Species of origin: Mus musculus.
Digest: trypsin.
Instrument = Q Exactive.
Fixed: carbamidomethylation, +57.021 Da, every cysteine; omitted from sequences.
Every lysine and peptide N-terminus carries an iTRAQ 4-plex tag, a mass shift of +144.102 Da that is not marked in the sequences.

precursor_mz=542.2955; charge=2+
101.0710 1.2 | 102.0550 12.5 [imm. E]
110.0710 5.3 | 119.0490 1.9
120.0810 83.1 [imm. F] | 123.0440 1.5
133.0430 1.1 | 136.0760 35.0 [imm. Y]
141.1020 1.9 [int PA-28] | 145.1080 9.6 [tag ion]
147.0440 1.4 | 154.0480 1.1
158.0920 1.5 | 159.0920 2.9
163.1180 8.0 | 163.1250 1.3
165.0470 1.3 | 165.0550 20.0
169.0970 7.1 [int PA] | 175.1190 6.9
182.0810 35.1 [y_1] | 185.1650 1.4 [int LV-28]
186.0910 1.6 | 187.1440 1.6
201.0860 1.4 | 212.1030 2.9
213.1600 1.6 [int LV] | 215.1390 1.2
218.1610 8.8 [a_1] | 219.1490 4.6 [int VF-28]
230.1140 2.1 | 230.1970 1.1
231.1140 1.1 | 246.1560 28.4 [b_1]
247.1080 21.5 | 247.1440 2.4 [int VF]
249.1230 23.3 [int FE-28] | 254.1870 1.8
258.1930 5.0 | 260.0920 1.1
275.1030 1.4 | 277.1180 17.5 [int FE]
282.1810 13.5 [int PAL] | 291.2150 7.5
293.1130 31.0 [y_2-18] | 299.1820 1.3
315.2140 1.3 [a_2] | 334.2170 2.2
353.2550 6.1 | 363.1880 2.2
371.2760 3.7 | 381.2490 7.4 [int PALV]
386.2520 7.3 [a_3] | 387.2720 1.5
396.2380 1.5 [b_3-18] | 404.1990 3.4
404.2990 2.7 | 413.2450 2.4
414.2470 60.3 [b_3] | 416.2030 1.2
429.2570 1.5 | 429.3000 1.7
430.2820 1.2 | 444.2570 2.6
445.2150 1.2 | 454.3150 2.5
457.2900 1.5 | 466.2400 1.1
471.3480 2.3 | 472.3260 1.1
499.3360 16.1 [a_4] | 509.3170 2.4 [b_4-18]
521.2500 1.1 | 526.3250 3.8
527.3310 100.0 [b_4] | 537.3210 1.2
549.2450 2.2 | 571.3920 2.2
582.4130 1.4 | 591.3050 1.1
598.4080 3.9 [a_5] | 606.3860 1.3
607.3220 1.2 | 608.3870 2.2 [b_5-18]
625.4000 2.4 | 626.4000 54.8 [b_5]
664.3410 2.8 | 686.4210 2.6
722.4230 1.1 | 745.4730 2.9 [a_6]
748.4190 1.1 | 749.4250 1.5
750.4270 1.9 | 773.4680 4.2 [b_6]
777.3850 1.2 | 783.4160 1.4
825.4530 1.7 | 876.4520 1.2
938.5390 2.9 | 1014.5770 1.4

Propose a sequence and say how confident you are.
TPALVFEY [very strong, 98%]